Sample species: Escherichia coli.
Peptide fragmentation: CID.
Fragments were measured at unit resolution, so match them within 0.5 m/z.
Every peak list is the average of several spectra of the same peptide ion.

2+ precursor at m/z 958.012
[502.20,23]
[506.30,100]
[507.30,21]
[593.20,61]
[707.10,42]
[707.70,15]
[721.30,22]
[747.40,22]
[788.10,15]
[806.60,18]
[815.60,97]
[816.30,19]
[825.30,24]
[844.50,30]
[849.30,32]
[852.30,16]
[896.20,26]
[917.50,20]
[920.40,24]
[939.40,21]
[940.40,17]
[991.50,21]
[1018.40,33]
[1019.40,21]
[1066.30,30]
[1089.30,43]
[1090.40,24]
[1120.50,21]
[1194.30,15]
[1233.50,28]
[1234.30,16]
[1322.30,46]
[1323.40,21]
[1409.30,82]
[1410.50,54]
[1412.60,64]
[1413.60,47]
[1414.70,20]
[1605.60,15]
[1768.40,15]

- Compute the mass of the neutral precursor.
  Neutral mass: 1914.009 Da; formula: (m/z − 1.00728) × 2.

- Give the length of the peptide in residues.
  Peptide length = 18 residues.

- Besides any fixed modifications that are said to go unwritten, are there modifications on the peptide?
  No, there is none to report.

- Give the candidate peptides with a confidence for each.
  DGIPLSVIEAAQQSPVYK
Reliability: 99%

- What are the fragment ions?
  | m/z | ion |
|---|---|
| 506.30 | y4 |
| 593.20 | y5 |
| 721.30 | y6 |
| 849.30 | y7 |
| 920.40 | y8 |
| 991.50 | y9 |
| 1120.50 | y10 |
| 1233.50 | y11 |
| 815.60 | y15²⁺ |
| 1066.30 | b11 |
| 1194.30 | b12 |
| 1322.30 | b13 |
| 1605.60 | b16 |
| 806.60 | y15-H2O²⁺ |
| 507.30 | y4 13C |
| 1234.30 | y11 13C |
| 1323.40 | b13 13C |

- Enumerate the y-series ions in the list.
  y4, y5, y6, y7, y8, y9, y10, y11 and y15.